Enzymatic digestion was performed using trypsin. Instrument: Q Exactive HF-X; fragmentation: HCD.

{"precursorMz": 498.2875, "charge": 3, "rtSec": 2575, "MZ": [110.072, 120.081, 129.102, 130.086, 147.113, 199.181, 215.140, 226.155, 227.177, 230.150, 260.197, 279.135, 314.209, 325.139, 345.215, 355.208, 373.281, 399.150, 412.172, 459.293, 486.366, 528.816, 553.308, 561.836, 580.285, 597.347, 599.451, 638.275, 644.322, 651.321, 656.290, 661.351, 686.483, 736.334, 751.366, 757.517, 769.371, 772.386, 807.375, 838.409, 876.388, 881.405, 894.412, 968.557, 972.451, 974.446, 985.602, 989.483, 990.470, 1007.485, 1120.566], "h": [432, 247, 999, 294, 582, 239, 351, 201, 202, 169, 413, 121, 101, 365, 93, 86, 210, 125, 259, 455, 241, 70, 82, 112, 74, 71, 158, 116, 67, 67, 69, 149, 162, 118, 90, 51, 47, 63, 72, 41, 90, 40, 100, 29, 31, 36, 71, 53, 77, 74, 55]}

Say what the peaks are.
  110.07 immonium H
  129.10 y1-H2O
  130.09 y1-NH3
  147.11 y1
  199.18 int. LI-CO
  215.14 a2
  227.18 int. LI
  260.20 y2
  314.21 int. SLI
  373.28 y3
  486.37 y4
  561.84 y11^2+
  599.45 y5
  686.48 y6
  736.33 b7
  757.52 y7
  807.38 b8
  876.39 b9-H2O
  894.41 b9
  985.60 y10
  989.48 b10-H2O
  990.47 b10-NH3
  1007.49 b10
  1120.57 b11

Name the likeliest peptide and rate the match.
LEQHGGNASLIIIK (0.99)

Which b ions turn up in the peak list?
b7, b8, b9, b10 and b11.

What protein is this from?
PACRG-like protein (Pacrgl, Q9D3X5), residues 224 to 237.

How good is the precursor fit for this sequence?
m/z calculated: 498.2876. Resulting error: -0.2 ppm.